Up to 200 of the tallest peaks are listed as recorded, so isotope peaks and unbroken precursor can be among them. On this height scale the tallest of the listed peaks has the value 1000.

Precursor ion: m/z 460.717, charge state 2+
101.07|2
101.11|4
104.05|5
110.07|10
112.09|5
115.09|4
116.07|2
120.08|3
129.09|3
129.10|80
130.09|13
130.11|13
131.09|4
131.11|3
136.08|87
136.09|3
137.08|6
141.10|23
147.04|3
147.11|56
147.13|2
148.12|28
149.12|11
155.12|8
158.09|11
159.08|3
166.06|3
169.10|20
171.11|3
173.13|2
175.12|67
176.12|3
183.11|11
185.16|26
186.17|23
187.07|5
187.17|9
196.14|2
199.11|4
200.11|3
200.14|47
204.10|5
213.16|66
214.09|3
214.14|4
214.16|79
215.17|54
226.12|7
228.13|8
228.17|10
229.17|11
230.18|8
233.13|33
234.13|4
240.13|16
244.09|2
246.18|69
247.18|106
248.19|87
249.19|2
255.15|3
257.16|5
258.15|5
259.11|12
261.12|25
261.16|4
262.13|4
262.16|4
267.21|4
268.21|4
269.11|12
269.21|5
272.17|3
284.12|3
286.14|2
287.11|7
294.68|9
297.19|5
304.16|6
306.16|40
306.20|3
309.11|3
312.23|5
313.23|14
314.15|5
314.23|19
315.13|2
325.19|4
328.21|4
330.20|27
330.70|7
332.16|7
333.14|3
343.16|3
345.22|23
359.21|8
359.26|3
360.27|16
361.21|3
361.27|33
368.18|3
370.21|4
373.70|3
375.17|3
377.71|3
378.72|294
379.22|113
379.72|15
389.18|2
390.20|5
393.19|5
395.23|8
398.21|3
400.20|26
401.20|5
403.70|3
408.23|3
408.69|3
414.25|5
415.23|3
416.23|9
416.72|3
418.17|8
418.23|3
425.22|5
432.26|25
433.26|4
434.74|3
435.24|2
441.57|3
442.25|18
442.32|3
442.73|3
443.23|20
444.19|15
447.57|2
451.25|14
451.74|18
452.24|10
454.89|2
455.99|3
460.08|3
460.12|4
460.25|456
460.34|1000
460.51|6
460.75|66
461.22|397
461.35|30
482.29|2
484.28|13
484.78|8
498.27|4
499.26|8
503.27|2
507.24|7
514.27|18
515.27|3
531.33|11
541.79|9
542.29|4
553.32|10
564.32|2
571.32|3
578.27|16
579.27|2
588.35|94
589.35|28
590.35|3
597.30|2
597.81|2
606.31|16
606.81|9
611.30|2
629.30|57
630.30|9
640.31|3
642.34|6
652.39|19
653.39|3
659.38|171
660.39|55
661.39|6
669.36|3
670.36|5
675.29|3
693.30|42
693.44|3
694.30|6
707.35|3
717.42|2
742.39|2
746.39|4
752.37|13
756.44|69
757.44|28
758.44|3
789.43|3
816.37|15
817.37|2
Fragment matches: 175.12 -> y1, 629.30 -> y6-CH4SO, 200.14 -> a2, 693.30 -> y6, 514.27 -> y5-CH4SO, 578.27 -> y5, 158.09 -> y1-NH3, 630.30 -> y6-CH4SO isotope, 228.13 -> b2, 507.24 -> y4, 694.30 -> y6 isotope, 104.05 -> M immonium, 393.19 -> y3, 112.09 -> R-NH3 immonium, 343.16 -> b3, 675.29 -> y6-H2O, 176.12 -> y1 isotope, 579.27 -> y5 isotope
Assignment: NLDANAM(ox)R (highly likely, 90%)
Chemical formula: C35H61N13O14S | Explained intensity: 6% | Bond coverage: 5 of 7 | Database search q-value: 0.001 | Protein's organism: Akkermansia muciniphila | Precursor neutral mass: 919.419 Da | Order taken from the database: N1-L2, A6-M7
Apparently also in the isolation window: YPAGVKER (2+), giving 261.12 -> b2, 304.16 -> y2, 432.26 -> y3, 531.33 -> y4, 588.35 -> y5, 659.38 -> y6, 756.44 -> y7

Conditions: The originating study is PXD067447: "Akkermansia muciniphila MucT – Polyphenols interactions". Sample from Akkermansia muciniphila ATCC BAA-835. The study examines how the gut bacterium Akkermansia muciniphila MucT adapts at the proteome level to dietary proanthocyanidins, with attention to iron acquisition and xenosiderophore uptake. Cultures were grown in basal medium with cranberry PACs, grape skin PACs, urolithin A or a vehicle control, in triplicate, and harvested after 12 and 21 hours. Recorded for this sample: strain: MucT (ATCC BAA-835); material: cells; medium: basal medium; treatment: vehicle control; time: 21 h. Proteolysis: trypsin. Acquisition details: instrument Orbitrap Exploris 480, fragmentation HCD.